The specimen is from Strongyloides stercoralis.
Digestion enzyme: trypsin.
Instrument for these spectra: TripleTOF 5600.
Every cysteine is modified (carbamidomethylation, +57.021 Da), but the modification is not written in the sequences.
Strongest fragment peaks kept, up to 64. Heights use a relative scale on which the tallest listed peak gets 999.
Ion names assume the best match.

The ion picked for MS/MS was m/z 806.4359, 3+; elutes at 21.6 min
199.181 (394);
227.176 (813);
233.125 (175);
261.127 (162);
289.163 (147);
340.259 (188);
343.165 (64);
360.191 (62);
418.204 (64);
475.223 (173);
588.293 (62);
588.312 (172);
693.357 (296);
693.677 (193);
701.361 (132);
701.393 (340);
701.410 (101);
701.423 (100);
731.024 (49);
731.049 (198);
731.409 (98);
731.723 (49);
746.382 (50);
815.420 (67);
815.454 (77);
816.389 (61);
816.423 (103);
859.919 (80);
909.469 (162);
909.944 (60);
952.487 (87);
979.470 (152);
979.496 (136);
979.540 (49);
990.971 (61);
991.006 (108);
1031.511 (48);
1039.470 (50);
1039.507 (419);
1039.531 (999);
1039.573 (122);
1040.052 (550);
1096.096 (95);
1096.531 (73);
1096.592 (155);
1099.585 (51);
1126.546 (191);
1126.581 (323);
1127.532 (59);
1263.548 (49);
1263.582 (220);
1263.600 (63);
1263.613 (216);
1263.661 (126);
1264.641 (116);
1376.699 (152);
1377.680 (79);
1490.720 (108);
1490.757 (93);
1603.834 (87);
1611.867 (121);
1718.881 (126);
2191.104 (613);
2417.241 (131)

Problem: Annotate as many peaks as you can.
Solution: y17++ 1039.531, b2 227.176, y18 2191.104, a2 199.181, y6 701.393, y10 1263.613, y18+++ 731.049, y9 1126.546, b3 340.259, internal PYVD 475.223, y5 588.312, y15++ 909.469, y11 1376.699, y2 289.163, y8 979.496, y14 1718.881, y16++ 991.006, y12 1490.720, y7 816.423, y13 1603.834, y14++ 859.919, y3 418.204, internal PYV 360.191

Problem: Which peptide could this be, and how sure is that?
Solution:
* LILPYVDLNLHFYDLGIENR - 99%